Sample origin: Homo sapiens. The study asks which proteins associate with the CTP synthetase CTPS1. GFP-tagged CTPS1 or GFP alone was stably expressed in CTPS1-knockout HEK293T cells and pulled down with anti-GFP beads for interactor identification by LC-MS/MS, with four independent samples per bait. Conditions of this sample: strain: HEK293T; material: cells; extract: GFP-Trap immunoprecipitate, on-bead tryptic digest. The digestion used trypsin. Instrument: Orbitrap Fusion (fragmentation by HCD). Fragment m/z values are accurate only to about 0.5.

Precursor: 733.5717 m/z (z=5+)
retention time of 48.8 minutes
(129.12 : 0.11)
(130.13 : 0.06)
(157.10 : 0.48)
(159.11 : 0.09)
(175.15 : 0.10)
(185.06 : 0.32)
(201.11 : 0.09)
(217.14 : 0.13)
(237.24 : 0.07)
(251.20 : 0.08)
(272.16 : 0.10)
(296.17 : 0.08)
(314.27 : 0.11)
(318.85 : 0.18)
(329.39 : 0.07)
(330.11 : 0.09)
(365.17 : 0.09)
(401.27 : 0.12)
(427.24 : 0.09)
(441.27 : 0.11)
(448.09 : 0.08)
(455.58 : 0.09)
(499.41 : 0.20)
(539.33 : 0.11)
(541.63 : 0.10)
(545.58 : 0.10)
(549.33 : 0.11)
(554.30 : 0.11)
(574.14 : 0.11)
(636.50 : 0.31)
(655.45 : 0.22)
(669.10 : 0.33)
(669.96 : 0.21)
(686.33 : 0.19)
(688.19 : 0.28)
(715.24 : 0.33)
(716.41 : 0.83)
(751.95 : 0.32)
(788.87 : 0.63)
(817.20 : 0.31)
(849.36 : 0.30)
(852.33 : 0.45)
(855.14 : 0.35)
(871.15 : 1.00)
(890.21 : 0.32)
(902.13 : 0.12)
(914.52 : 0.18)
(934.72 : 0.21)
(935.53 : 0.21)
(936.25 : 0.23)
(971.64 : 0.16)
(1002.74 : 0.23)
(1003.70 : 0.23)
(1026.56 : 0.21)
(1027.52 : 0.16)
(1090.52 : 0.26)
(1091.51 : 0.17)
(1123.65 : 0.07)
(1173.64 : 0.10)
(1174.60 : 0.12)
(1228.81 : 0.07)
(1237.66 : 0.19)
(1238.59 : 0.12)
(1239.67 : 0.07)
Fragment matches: y_1+ +R = 175.15, y_3+ +HE = 441.27, y_4+ +L = 554.30, y_5+ +T = 655.45, y_10+ = 1090.52, y_11+ +F = 1237.66, y_16++ = 934.72, y_17+++ +H = 669.10, y_22+++ = 852.33, b_2+ +SP = 185.06, b_3+ +S = 272.16, b_4+ +E = 401.27, b_9++ = 499.41, a_2+ or y_1-H2O+ = 157.10, y_23+++ or b_16-H2O++ = 890.21, y_10+ 13C = 1091.51, y_11+ 13C = 1238.59
Top hit: SPSELFAQHIVTIVHHVKEHHFGSSGM(ox)TLHER
Estimated confidence: probable
Mods: oxidation on M27
Formula: C162H247N49O47S
Calculated monoisotopic mass: 3662.8165 Da
Error: +1.5 ppm
Explained intensity: 29%
Bonds covered: 13 of 31
From protein: Thyroid hormone receptor-associated protein 3 (THRAP3, Q9Y2W1)
Residues the ladder does not order: S1-P2, L5-H9, V11-H15, V17-H21, G23-M27, H30-E31